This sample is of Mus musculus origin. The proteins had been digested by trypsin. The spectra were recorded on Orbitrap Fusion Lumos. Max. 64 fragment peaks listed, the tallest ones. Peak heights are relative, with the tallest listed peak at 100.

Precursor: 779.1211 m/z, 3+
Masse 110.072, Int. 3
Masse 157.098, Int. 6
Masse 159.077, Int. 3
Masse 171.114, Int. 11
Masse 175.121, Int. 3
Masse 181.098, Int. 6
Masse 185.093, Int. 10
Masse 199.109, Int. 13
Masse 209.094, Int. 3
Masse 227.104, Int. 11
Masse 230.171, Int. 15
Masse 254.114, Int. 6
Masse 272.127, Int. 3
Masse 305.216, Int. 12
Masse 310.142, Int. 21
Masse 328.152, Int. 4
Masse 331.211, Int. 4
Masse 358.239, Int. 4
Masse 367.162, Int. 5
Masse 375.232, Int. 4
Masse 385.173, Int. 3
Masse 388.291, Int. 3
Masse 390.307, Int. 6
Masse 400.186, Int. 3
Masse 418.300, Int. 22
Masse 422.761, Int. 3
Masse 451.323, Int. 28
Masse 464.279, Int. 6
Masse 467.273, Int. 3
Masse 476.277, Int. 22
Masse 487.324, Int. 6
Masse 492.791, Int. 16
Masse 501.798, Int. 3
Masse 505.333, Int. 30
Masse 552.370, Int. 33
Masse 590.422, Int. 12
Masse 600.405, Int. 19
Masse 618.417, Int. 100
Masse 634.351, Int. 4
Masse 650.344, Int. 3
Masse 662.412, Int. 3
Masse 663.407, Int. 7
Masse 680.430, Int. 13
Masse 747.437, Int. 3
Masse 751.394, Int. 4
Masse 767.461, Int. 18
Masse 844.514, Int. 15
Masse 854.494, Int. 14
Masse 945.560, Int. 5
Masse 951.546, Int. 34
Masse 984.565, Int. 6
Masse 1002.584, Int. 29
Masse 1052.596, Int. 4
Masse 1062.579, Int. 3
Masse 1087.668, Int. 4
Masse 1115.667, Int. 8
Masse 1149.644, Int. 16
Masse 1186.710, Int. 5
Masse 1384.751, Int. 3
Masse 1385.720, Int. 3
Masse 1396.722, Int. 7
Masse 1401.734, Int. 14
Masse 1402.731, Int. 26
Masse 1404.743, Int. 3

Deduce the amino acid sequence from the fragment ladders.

Taking the precursor at m/z 779.1211 with its charge of 3+, we get a neutral mass of 2334.341 Da.

Starting from water plus a proton (19.018), the y series reads from the C-terminus:
y1 451.323: +432.305 = K(+304.21)
y2 552.370: +101.047 = T
y3 680.430: +128.060 = Q
y4 767.461: +87.031 = S
y5 854.494: +87.033 = S
y6 951.546: +97.052 = P
y7 1052.596: +101.050 = T
y8 1149.644: +97.048 = P
Taking the last y ion from MH+ leaves 1185.70 = a stretch of undetermined residues

Here is the b series, read from the N-terminus and starting from a proton (1.007):
b1 418.300: +417.293 = L/I with the terminal +304.21
b2 505.333: +87.033 = S
b3 618.417: +113.084 = L/I
b5 844.514: +226.097 = perhaps E + P (order unknown)
b6 945.560: +101.046 = T
b7 1002.584: +57.024 = G
b8 1115.667: +113.083 = L/I
b9 1186.710: +71.043 = A

Partial sequence: [TMTpro]-LSL{226.097}TGLAPTPSSQTK[TMTpro]. Read L as L or I.

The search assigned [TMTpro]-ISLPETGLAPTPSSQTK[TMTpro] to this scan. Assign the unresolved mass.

226.097 = PE (calculated 226.095)
Calculated mass 2334.329 Da; observed 2334.341 Da.

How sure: confident, 99%
Identified fragments: 157.098 PS-CO internal; 159.077 TG internal; 171.114 GL internal; 181.098 PT-H2O internal; 185.093 PS internal; 199.109 PT internal; 209.094 PE-H2O internal; 227.104 PE internal; 254.114 PSS-H2O internal; 272.127 PSS internal; 305.216 whole tag; 310.142 PET-H2O internal; 328.152 PET internal; 375.232 y4-H2O 2+; 385.173 PETG internal; 390.307 a1; 400.186 PSSQ internal; 418.300 b1; 451.323 y1; 467.273 y6-H2O 2+; 476.277 y6 2+; 487.324 b2-H2O; 505.333 b2; 552.370 y2; 590.422 a3; 600.405 b3-H2O; 618.417 b3; 662.412 y3-H2O; 663.407 y3-NH3; 680.430 y3; 767.461 y4; 844.514 b5; 854.494 y5; 945.560 b6; 951.546 y6; 984.565 b7-H2O; 1002.584 b7; 1052.596 y7; 1087.668 a8; 1115.667 b8; 1149.644 y8; 1186.710 b9